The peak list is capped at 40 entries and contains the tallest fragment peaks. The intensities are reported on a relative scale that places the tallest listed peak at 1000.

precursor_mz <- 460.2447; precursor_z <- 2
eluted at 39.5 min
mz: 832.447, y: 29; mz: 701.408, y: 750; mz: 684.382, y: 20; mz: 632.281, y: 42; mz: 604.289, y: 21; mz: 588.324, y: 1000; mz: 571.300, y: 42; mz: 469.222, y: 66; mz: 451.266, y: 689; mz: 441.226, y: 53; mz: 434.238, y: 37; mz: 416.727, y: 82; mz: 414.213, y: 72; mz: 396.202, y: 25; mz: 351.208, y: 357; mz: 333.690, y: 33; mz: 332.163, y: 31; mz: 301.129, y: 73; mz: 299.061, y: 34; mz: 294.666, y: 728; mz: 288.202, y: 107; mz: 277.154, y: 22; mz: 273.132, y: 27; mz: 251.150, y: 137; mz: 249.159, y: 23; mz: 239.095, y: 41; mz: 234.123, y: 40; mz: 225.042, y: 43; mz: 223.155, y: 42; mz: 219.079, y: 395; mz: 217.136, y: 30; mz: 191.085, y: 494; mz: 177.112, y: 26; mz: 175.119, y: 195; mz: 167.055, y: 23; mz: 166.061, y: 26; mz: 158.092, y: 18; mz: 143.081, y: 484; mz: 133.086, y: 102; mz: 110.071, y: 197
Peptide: SMLHYIR
Chance of being right: 0.99
Not ruled out: -
Modifications: none; Monoisotopic mass: 918.4746 Da; Explained intensity: 86%; Bonds covered: 6 of 6; Residues the ladder does not order: none
Fragment assignments:
ion	m/z
y_4	588.32
y_5	701.41
y_4²⁺	294.67
y_3	451.27
a_2	191.09
b_2	219.08
y_5²⁺	351.21
imm H	110.07
y_1	175.12
internal LH	251.15
y_2	288.20
y_6²⁺	416.73
internal HY	301.13
internal LHY	414.21
b_4	469.22
a_4	441.23
internal LH-CO	223.16
y_4-NH3	571.30
b_5	632.28
y_3-NH3	434.24
b_3	332.16
y_6	832.45
internal HY-CO	273.13
internal YI-CO	249.16
internal YI	277.15
a_5	604.29
y_5-NH3	684.38
y_1-NH3	158.09

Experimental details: Derived from Homo sapiens. Precursors were fragmented using HCD.